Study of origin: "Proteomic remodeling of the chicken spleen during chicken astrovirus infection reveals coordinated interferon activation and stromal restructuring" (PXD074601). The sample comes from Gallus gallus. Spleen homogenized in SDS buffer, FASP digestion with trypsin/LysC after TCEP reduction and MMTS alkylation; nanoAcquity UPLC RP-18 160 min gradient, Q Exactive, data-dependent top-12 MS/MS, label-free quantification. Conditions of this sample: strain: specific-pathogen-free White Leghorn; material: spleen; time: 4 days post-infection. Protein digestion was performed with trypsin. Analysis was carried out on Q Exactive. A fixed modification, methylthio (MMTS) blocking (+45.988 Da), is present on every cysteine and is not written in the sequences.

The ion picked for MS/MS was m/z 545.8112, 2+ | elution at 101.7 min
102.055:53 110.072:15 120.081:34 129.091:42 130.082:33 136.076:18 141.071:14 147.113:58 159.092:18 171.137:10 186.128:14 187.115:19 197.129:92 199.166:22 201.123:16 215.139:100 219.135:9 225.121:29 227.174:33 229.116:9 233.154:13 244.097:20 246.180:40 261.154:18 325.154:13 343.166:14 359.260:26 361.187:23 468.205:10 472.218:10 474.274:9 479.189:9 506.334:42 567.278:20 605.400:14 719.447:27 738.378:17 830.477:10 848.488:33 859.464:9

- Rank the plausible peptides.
  ELENVFLVK, confident, 99%

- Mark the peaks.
  102.06 a1
120.08 imm F
147.11 y1
215.14 a2
225.12 b2-H2O
246.18 y2
359.26 y3
361.19 int. NVF
468.21 b4-H2O
474.27 int. NVFL
506.33 y4
567.28 b5-H2O
605.40 y5
719.45 y6
830.48 y7-H2O
848.49 y7

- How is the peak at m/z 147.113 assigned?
  The peak at m/z 147.113 is the ion y1, which here means the last residue (K), charge 1+.

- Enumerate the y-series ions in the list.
  y1, y2, y3, y4, y5, y6 and y7.

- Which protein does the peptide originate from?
  Alpha-2-macroglobulin-like protein 1 (A2ML2, A0A8V0ZS34), residues 1368 to 1376.

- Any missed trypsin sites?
  Count: 0.